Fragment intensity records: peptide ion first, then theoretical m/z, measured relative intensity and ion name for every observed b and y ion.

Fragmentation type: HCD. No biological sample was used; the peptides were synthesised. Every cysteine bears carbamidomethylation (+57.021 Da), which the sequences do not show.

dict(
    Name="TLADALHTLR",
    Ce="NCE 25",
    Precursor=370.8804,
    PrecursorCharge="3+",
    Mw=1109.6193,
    m_z=[175.119, 215.139, 263.658, 288.203, 320.200, 355.719, 389.251, 413.233, 448.751, 505.293, 526.310, 639.394, 710.431, 825.458],
    y=[60, 160, 180, 40, 100, 230, 210, 220, 1000, 120, 420, 110, 80, 60],
    ion=["y(1)", "b(2)", "y(4)^2", "y(2)", "y(5)^2", "y(6)^2", "y(3)", "y(7)^2", "y(8)^2", "y(9)^2", "y(4)", "y(5)", "y(6)", "y(7)"]
)

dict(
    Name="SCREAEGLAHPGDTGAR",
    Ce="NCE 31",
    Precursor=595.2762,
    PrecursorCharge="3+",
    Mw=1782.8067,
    m_z=[175.119, 337.167, 404.225, 405.696, 441.215, 452.203, 487.722, 519.252, 526.268, 556.251, 576.274, 604.251, 673.326, 690.802, 733.293, 769.836, 790.315, 805.355, 810.385, 881.422, 903.399, 974.436, 1111.495],
    y=[30, 230, 160, 110, 20, 30, 30, 20, 40, 310, 90, 10, 1000, 120, 40, 10, 50, 20, 50, 20, 90, 510, 80],
    ion=["y(1)", "y(7)^2", "y(4)", "y(8)^2", "y(9)^2", "b(8)^2", "b(9)^2", "y(5)", "y(11)^2", "b(10)^2", "y(6)", "b(5)", "y(7)", "b(13)^2", "b(6)", "b(15)^2", "b(7)", "b(16)^2", "y(8)", "y(9)", "b(8)", "b(9)", "b(10)"]
)

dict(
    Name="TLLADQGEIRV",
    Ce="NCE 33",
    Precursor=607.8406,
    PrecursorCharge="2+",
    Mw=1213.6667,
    m_z=[215.139, 274.187, 328.223, 351.201, 387.271, 399.260, 408.714, 500.775, 516.314, 573.336, 701.394, 816.421, 887.458, 1000.542],
    y=[850, 70, 160, 10, 170, 30, 20, 10, 30, 290, 500, 620, 1000, 930],
    ion=["b(2)", "y(2)", "b(3)", "y(6)^2", "y(3)", "b(4)", "y(7)^2", "y(9)^2", "y(4)", "y(5)", "y(6)", "y(7)", "y(8)", "y(9)"]
)